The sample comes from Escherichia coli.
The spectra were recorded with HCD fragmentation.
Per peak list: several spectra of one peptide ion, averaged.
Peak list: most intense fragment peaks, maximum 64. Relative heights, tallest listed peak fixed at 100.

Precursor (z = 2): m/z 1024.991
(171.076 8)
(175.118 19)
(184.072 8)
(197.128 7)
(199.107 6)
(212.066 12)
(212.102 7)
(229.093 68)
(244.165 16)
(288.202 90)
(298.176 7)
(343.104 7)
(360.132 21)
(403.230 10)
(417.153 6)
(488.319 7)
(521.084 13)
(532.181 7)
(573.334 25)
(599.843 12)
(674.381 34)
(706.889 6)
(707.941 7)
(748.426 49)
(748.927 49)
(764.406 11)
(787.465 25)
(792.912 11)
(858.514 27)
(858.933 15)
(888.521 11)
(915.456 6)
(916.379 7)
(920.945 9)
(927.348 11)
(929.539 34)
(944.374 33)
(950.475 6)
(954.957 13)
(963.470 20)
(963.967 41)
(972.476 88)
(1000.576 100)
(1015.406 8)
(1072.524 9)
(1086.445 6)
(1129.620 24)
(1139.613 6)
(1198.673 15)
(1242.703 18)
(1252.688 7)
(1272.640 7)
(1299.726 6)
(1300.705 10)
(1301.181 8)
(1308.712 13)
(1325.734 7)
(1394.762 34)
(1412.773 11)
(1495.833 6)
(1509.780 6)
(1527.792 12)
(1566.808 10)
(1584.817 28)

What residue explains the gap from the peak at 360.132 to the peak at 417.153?
The gap amounts to 57.021; the matching residue is glycine (G) at residue mass 57.021.

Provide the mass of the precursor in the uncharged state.
Using (m/z − 1.00728) × 2, the mass is 2047.967 Da.

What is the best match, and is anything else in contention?
1. NNMGNS[Acetyl]M[Oxidation]LEAAALTGLDLR (prob. 99%)

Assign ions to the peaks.
| m/z | ion |
|---|---|
| 175.118 | y1 |
| 288.202 | y2 |
| 403.230 | y3 |
| 573.334 | y5 |
| 674.381 | y6 |
| 787.465 | y7 |
| 929.539 | y9 |
| 1000.576 | y10 |
| 1129.620 | y11 |
| 1242.703 | y12 |
| 229.093 | b2 |
| 360.132 | b3 |
| 417.153 | b4 |
| 1325.734 | y13-CH4SO |
| 212.066 | b2-NH3 |
| 343.104 | b3-NH3 |

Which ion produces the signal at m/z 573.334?
The signal at m/z 573.334 corresponds to y5, namely the last 5 residues (GLDLR), charge 1+.

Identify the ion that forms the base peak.
At m/z 1000.576 the ion is y10, which denotes the last 10 residues (AAALTGLDLR), charge 1+.

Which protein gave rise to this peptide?
Ornithine carbamoyltransferase subunit I (argI, P04391), residues 167 to 185 (not unique: other genes encoding it, 1).